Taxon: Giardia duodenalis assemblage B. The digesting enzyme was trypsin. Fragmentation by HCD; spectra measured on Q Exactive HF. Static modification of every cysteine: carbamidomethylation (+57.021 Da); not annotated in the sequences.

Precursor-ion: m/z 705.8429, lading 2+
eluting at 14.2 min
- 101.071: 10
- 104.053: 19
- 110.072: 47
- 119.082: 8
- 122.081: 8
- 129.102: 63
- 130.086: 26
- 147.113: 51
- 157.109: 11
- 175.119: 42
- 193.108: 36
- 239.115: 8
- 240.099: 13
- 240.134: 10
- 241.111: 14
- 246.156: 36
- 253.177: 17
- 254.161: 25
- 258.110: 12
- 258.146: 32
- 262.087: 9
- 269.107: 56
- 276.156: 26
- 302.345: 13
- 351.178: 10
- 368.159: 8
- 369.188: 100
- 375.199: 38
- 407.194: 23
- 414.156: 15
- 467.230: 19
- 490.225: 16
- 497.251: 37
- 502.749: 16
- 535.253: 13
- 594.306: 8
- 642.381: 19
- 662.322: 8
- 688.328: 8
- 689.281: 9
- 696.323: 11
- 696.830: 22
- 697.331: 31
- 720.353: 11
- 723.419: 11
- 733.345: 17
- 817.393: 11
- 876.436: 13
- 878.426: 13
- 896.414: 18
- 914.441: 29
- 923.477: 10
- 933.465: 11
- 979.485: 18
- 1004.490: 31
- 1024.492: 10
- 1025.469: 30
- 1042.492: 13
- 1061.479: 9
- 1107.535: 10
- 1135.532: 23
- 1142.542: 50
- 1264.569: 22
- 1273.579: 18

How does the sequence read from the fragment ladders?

Precursor m/z = 705.8429, charge = 2+, neutral mass = 1409.671 Da.

y ladder, starting at 19.018 for water plus a proton, read from the C-terminus:
y1 147.113: +128.095 = K
y2 276.156: +129.043 = E
y3 407.194: +131.038 = M
y ion 535.253: +128.059 = a gap, perhaps Q, or A + G
y ion 817.393: +282.140 = a gap (residues unknown)
y ion 914.441: +97.048 = P
y ion 1042.492: +128.051 = Q
Interval from the last y ion to the full peptide (MH+): 368.19 = a gap (residues unknown)

b ions in order from the N-terminus, measured from a proton (1.007):
b2 254.161: +253.154 = a gap, perhaps P + R
b3 369.188: +115.027 = D
b4 497.251: +128.063 = Q
b5 594.306: +97.055 = P
b ion 876.436: +282.130 = a gap (residues unknown)
b ion 933.465: +57.029 = G
b ion 1004.490: +71.025 = A
b ion 1135.532: +131.042 = M
b ion 1264.569: +129.037 = E
From: last b ion; to: whole peptide (MH+ - H2O); difference: 128.10 = K

Partial sequence: [gap 253.154]DQP[gap 282.130]GAMEK.

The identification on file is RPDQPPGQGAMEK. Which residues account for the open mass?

253.154 = RP (calculated 253.154)
282.130 = PGQ (calculated 282.133)
Total: 1409.672 Da calculated, 1409.671 Da from the precursor.

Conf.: very strong, 99%
Annotated peaks: 101.071 -> Imm-Q; 104.053 -> Imm-M; 129.102 -> y1-H2O; 130.086 -> y1-NH3; 147.113 -> y1; 254.161 -> b2; 258.146 -> y2-H2O; 276.156 -> y2; 351.178 -> b3-H2O; 369.188 -> b3; 407.194 -> y3; 467.230 -> b9^2+; 497.251 -> b4; 502.749 -> b10^2+; 535.253 -> y5; 594.306 -> b5; 696.830 -> prec-H2O^2+; 697.331 -> prec-NH3^2+; 817.393 -> y8; 876.436 -> b8; 914.441 -> y9; 933.465 -> b9; 1004.490 -> b10; 1024.492 -> y10-H2O; 1025.469 -> y10-NH3; 1042.492 -> y10; 1107.535 -> a11; 1135.532 -> b11; 1264.569 -> b12